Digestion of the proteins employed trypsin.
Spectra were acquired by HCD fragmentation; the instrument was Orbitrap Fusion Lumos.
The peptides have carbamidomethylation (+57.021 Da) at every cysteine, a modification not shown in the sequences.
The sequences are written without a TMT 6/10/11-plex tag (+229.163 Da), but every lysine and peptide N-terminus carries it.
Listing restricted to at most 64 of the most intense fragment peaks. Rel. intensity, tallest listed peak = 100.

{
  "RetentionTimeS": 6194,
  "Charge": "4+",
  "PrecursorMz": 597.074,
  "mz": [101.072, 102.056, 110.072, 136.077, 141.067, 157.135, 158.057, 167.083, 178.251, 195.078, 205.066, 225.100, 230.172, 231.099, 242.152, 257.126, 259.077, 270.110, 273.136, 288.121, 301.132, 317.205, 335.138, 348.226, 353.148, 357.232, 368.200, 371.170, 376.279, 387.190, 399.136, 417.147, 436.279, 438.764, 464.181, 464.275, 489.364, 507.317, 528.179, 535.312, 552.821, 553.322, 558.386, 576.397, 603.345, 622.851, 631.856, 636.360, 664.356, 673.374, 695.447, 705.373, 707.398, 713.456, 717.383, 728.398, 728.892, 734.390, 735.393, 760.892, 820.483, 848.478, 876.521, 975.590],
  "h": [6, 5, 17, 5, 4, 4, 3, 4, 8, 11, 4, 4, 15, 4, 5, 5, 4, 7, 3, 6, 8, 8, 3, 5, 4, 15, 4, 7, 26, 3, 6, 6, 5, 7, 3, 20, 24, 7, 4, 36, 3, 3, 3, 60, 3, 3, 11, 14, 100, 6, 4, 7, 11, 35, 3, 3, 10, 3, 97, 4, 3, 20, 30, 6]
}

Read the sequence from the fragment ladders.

At charge 4+, a precursor m/z of 597.074 gives a neutral mass of 2384.267 Da.

y ladder, starting at 19.018 for water plus a proton, read from the C-terminus:
y1 376.279: +357.261 = K(+229.16)
y2 489.364: +113.085 = L/I
y3 576.397: +87.033 = S
y4 713.456: +137.059 = H
y5 876.521: +163.065 = Y
y6 975.590: +99.069 = V
Subtracting the last y ion from MH+: 1409.68 = an open gap

b ions: N-terminus first, starting mass one proton (1.007):
b1 317.205: +316.198 = S with the terminal +229.16
b2 464.275: +147.070 = F
b3 535.312: +71.037 = A
b4 664.356: +129.044 = E
b5 735.393: +71.037 = A
b6 848.478: +113.085 = L/I

b 848.478 plus y 975.590 differs from the neutral mass plus two protons by 562.21 = an open gap

These singly charged ions give only part of the sequence: SFAEAL<gap 562.21>VYHSLK. Mass does not tell L from I, so L stands for either.

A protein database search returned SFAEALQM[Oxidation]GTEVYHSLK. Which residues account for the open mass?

562.21: QM[Oxidation]GTE, 562.206 by calculation
Peptide mass: 2384.245 Da (calculated).

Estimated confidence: 99%
Annotated peaks: 664.356 b4 | 735.393 b5 | 576.397 y3 | 535.312 b3 | 713.456 y4 | 876.521 y5 | 376.279 y1 | 489.364 y2 | 464.275 b2 | 848.478 b6 | 110.072 imm. H | 230.172 tag ion | 357.232 y4^2 | 636.360 a4 | 707.398 a5 | 631.856 y9^2 | 301.132 internal-YH | 317.205 b1 | 438.764 y5^2 | 270.110 internal-GTE-H2O | 705.373 y10^2 | 507.317 a3 | 975.590 y6 | 288.121 internal-GTE | 101.072 imm. Q | 673.374 y10-CH4SO^2 | 348.226 y4-H2O^2 | 436.279 a2 | 102.056 imm. E | 136.077 imm. Y | 242.152 internal-LQ | 231.099 internal-TE | 205.066 internal-M[Oxidation]G | 225.100 internal-HS | 760.892 y11-NH3^2 | 695.447 y4-H2O | 622.851 y9-H2O^2 | 717.383 b5-H2O | 820.483 a6 | 273.136 internal-YH-CO | 558.386 y3-H2O | 553.322 y7^2 13C | 603.345 y8^2 | 552.821 y7^2 | 387.190 internal-GTEV